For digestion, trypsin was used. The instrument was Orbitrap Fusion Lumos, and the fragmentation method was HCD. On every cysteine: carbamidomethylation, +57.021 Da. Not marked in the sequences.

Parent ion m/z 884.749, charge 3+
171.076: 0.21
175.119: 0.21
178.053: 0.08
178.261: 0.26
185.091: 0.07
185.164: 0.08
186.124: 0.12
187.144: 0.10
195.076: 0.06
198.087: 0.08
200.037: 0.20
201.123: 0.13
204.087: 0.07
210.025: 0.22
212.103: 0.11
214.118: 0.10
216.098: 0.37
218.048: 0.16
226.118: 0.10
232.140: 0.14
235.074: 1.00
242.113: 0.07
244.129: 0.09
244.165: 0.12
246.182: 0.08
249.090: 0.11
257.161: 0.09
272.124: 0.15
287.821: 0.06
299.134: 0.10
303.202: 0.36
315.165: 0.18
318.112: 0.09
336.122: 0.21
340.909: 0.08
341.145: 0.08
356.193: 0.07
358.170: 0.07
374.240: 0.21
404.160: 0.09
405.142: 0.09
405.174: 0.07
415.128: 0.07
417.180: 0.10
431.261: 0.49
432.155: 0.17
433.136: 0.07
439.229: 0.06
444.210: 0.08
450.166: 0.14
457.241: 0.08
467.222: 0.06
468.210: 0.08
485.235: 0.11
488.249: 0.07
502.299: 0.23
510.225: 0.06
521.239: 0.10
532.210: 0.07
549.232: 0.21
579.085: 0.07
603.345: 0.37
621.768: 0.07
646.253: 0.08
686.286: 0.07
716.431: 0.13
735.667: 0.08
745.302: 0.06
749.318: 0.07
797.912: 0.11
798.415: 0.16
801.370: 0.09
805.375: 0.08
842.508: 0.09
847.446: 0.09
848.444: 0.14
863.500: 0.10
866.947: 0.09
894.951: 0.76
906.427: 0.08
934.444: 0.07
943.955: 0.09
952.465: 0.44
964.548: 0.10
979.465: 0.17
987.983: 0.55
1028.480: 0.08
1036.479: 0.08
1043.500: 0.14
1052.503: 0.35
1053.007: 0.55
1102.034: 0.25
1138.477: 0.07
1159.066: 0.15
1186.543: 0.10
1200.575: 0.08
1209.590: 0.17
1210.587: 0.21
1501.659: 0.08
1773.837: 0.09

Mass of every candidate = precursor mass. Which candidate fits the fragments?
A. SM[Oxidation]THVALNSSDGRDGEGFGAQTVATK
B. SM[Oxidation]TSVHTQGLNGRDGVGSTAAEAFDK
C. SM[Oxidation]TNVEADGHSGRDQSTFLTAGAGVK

Select C (SM[Oxidation]TNVEADGHSGRDQSTFLTAGAGVK). For the b and y ions, the match counts are 4 for A, 4 for B and 22 for C.

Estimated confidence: firm, 99%
Marked peaks: {"b2": 235.074, "y18++": 894.951, "y21++ iso1": 1053.007, "y20++": 987.983, "y5": 431.261, "y19++": 952.465, "TN internal": 216.098, "y7": 603.345, "y3": 303.202, "y21++": 1052.503, "y22++": 1102.034, "y6": 502.299, "b2-CH4SO": 171.076, "b3": 336.122, "b5": 549.232, "y4": 374.240, "TNV internal": 315.165, "y20-NH3++": 979.465, "b4-H2O": 432.155, "y24++": 1209.590, "y16++ iso1": 798.415, "b3-CH4SO": 272.124, "y23++": 1159.066, "y21-H2O++": 1043.500, "b4": 450.166, "y8": 716.431, "NV-CO internal": 186.124, "b5-CH4SO": 485.235, "M[Oxidation]T internal": 249.090, "y16++": 797.912, "NV internal": 214.118, "y10": 964.548, "y9": 863.500, "a5": 521.239, "b3-H2O": 318.112, "y19-NH3++": 943.955, "y24-H2O++": 1200.575, "TNVE internal": 444.210, "TN-H2O internal": 198.087, "y2": 246.182, "b4-NH3": 433.136, "b5-NH3": 532.210, "b12-CH4SO": 1138.477, "b7": 749.318}